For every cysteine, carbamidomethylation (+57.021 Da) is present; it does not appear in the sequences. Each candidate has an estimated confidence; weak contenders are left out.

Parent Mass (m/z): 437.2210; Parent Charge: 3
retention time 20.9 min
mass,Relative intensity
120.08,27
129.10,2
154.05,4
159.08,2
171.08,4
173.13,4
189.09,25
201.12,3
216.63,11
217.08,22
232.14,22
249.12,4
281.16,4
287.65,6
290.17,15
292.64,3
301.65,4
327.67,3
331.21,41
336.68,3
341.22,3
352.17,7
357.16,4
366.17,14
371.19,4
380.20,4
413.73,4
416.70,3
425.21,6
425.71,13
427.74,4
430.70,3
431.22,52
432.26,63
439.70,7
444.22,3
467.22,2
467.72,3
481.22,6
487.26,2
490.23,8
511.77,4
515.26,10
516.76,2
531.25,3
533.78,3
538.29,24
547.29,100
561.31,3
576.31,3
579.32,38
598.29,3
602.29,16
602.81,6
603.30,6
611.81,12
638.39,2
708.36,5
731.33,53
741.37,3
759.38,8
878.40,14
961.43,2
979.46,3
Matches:
1. SEARSAEFTVGR | secure, 99%
Mods: none | Chemical formula: C54H88N18O20 | Theoretical neutral mass: 1308.6422 Da | Precursor error: -0.8 ppm | Explained intensity: 86% | Cleavages seen: 10 of 11 | Precursor neutral mass: 1308.641 Da | Order not fixed by the main ion series: G11-R12
Interpreted peaks: y10 2+ = 547.29, y4 = 432.26, b7 = 731.33, precursor-H2O 3+ = 431.22, y3 = 331.21, y5 = 579.32, imm. F = 120.08, a2 = 189.09, y10-H2O 2+ = 538.29, y2 = 232.14, b2 = 217.08, b6 = 602.29, y5 2+ = 290.17, b7 2+ = 366.17, b8 = 878.40, y11 2+ = 611.81, y4 2+ = 216.63, b9 2+ = 490.23, b8 2+ = 439.70, b9-H2O 2+ = 481.22, y11-NH3 2+ = 603.30, y11-H2O 2+ = 602.81, y8-NH3 2+ = 425.21, y6 = 708.36, b7-H2O 2+ = 357.16, y5-H2O 2+ = 281.16, int. FT = 249.12, b6 2+ = 301.65, y9 2+ = 511.77, int. TV-CO = 173.13, b9 = 979.46, int. TV = 201.12, b8-H2O 2+ = 430.70, y5-H2O = 561.31, b6-H2O 2+ = 292.64, b5 = 531.25, b4 = 444.22, b9-H2O = 961.43, int. SA = 159.08

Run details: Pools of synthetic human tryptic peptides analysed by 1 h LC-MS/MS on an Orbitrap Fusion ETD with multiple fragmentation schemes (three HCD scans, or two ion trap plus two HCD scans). Conditions of this sample: run type: standard. Fragmentation by HCD. These are synthetic peptides, not a digest.